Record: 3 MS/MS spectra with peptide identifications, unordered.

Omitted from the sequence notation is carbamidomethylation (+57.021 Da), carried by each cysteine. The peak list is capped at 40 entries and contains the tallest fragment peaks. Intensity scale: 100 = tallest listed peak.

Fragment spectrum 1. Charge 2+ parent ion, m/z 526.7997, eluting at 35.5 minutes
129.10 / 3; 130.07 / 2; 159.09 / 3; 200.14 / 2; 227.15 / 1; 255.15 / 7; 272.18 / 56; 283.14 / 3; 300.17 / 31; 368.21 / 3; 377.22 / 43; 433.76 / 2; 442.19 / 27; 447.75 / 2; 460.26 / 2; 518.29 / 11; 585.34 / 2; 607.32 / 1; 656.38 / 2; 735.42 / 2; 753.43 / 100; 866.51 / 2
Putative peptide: WLPAYKFK
Match confidence: 99%
Alternative assignments: nothing close
Backbone bonds with an ion: 4 of 7
Annotation: {"585.34": "y4", "656.38": "y5", "753.43": "y6", "377.22": "y6 2+", "866.51": "y7", "433.76": "y7 2+", "300.17": "b2", "129.10": "y1-H2O", "272.18": "a2", "518.29": "p-NH3 2+", "460.26": "int. PAYK", "607.32": "int. PAYKF", "159.09": "imm W"}

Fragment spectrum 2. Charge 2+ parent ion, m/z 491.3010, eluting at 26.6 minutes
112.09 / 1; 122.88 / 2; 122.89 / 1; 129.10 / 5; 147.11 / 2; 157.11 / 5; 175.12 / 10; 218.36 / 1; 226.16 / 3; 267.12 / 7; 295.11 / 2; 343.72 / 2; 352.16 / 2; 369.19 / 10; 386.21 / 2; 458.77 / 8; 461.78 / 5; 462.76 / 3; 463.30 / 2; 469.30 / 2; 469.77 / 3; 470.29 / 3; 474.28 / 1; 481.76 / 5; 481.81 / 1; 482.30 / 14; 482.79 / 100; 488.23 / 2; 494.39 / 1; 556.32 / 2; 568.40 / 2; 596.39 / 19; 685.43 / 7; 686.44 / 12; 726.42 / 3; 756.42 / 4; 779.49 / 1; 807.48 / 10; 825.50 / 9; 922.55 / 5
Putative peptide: RVGLGLPNR
Match confidence: 98%
Alternative assignments: nothing close
Backbone bonds with an ion: 4 of 8
Annotation: {"175.12": "y1", "386.21": "y3", "556.32": "y5", "825.50": "y8", "596.39": "b6", "807.48": "b8", "157.11": "y1-H2O", "369.19": "y3-NH3", "568.40": "a6", "779.49": "a8", "482.30": "p-H2O 2+", "482.79": "p-NH3 2+", "112.09": "imm R-NH3"}

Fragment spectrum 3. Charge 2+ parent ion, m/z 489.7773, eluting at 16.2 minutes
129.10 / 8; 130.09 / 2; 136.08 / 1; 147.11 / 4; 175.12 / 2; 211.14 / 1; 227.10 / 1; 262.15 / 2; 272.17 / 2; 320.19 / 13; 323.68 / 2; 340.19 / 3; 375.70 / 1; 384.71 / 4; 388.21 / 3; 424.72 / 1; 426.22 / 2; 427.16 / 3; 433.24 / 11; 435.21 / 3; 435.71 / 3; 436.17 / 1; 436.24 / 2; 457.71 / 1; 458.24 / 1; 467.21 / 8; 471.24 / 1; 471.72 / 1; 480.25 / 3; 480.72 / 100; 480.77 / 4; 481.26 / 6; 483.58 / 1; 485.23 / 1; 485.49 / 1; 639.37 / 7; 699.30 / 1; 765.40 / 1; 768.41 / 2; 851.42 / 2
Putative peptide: LPEPGGRPR
Match confidence: 98%
Alternative assignments: nothing close
Backbone bonds with an ion: 5 of 8
Annotation: {"175.12": "y1", "272.17": "y2", "639.37": "y6", "320.19": "y6 2+", "768.41": "y7", "384.71": "y7 2+", "433.24": "y8 2+", "211.14": "b2", "340.19": "b3", "375.70": "y7-H2O 2+", "424.72": "y8-NH3 2+", "480.77": "p-H2O 2+", "481.26": "p-NH3 2+"}

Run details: Note that fragmentation was by HCD. No biological sample was used; the peptides were synthesised.